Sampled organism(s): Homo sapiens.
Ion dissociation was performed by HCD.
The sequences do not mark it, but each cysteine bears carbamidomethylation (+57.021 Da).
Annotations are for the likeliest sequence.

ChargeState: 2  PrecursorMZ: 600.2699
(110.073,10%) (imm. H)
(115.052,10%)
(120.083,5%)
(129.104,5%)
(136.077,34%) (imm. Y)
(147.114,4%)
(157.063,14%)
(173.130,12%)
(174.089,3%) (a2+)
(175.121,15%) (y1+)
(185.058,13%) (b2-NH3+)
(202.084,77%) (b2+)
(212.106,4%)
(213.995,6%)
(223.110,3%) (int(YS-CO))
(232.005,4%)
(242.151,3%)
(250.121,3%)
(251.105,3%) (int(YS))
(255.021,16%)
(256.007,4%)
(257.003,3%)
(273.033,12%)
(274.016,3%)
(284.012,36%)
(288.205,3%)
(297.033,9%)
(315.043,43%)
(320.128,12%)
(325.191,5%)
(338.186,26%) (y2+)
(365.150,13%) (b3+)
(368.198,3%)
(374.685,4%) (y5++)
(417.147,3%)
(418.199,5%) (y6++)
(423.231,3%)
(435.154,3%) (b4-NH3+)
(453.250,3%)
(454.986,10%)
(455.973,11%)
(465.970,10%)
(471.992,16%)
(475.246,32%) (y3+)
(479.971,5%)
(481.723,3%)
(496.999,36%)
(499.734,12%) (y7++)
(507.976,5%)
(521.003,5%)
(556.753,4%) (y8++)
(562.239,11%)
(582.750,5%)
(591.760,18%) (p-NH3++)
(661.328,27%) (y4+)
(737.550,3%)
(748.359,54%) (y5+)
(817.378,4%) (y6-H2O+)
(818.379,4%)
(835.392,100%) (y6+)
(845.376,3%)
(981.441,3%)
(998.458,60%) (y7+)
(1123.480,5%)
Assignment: SNYSSWHYR (99%)
PTMs: none
Chemical formula: C54H70N16O16
Precursor mass error: +8.1 ppm
Explained intensity: 59%
Backbone bonds with an ion: 8 of 8
Protein match: Geranylgeranyl transferase type-2 subunit alpha (RABGGTA, Q92696)
Residues: 176-184
Taxon: Homo sapiens
Observed mass: 1198.525 Da
Order taken from the database: none